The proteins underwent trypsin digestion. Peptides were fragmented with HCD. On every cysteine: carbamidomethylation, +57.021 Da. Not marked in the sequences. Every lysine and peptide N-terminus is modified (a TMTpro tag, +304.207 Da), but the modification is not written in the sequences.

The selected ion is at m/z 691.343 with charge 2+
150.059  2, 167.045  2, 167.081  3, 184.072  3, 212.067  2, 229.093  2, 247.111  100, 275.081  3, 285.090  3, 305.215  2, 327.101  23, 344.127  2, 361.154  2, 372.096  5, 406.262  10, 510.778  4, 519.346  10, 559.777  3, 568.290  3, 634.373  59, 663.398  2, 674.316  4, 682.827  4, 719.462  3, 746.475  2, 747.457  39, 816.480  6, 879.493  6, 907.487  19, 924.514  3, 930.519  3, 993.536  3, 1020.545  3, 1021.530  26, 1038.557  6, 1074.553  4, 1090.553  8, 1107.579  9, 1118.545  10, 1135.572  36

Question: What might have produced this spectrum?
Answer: TIDLCNNPM
P(correct): 0.99

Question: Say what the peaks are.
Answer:
247.111,y2
634.373,b3
747.457,b4
1135.572,b7
1021.530,b6
907.487,b5
519.346,b2
406.262,b1
1118.545,b7-NH3
1107.579,a7
879.493,a5
682.827,precursor-NH3++
719.462,a4
993.536,a6
275.081,int CN
229.093,int NN
361.154,y3
305.215,intact tag
344.127,y3-NH3
150.059,y1

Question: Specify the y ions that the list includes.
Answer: y1, y2 and y3.

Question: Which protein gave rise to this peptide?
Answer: UDP-glucose:glycoprotein glucosyltransferase 1 (Uggt1, Q6P5E4), residues 1489 to 1497.

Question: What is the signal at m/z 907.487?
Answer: The peak at m/z 907.487 is the ion b5, which here means the first 5 residues (TIDLC), charge 1+.

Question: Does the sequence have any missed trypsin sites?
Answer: None were missed.